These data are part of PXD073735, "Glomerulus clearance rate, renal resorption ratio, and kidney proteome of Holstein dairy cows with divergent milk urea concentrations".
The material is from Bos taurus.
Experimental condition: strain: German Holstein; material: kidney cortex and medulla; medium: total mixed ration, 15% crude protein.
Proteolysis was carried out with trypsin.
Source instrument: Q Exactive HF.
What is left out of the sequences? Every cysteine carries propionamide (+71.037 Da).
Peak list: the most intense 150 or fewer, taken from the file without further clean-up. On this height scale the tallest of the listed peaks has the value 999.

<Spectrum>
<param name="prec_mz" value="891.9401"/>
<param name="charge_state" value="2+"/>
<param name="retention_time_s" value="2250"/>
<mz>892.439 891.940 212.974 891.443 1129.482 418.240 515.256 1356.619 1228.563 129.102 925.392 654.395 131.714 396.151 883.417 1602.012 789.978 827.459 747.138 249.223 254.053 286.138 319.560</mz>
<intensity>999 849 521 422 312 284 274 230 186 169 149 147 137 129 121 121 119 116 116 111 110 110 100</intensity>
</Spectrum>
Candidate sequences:
  KVAGAGAVGFGGDYDGVSR	strong
Precursor mass error: -2.3 ppm; Source protein: Dipeptidase 1 (DPEP1, Q3SZM7); Residues: 292-310; Measured neutral mass: 1781.866 Da; Residues whose order the peaks leave open: K1-A5, G6-A7, G9-F10, G11-D15, G16-R19
What each peak is:
418.240 → y4
515.256 → y5-H2O
654.395 → b8
883.417 → precursor-NH3^2+
891.940 → precursor^2+
892.439 → precursor^2+ 13C
925.392 → y9
1129.482 → y11
1228.563 → y12
1356.619 → y14